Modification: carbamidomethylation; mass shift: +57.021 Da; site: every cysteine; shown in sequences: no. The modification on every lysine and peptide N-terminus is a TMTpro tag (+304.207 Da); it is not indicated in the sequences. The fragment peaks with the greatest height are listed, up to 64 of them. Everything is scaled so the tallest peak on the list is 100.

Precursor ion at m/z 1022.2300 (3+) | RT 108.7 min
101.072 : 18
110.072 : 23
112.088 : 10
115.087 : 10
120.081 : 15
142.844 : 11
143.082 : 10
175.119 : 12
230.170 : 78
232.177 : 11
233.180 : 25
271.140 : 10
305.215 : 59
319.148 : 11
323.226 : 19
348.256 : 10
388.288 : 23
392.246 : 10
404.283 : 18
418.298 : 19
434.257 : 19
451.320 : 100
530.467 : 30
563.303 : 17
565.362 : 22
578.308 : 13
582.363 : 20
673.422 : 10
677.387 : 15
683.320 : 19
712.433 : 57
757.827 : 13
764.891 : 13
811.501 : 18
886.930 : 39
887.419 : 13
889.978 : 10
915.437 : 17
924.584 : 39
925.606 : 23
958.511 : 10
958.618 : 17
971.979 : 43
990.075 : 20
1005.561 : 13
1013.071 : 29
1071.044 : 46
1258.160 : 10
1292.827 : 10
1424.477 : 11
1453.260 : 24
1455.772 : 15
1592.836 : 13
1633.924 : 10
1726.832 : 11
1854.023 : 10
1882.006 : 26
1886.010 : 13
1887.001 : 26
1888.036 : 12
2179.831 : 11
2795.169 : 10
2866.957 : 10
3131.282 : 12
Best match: SCMPSNKDEDGLVVLVFNK
Confidence: near certain
Molecular formula: C116[13C]21H225N27[15N]6O40S2 | Monoisotopic mass: 3063.6555 Da | Precursor error: +4.1 ppm | Bonds covered: 11 of 18 | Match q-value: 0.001 | Neutral mass: 3063.668 Da | Residues the ladder does not order: C2-M3, P4-D8, E9-D10
Annotated peaks:
120.081 Imm-F
305.215 whole tag
392.246 b(1)
451.320 y(1)
565.362 y(2)
683.320 b(3)
712.433 y(3)
764.891 b(8)++
811.501 y(4)
886.930 b(10)++
915.437 b(11)++
924.584 y(5)
971.979 b(12)++
1071.044 b(14)++
1292.827 y(9)
1633.924 y(12)-H2O

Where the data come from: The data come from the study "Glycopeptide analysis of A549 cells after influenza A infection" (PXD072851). The sample: organism: Homo sapiens; influenza A virus; strain: A549; material: cells; fraction: F14. The digest was prepared with trypsin. Frag. method: HCD.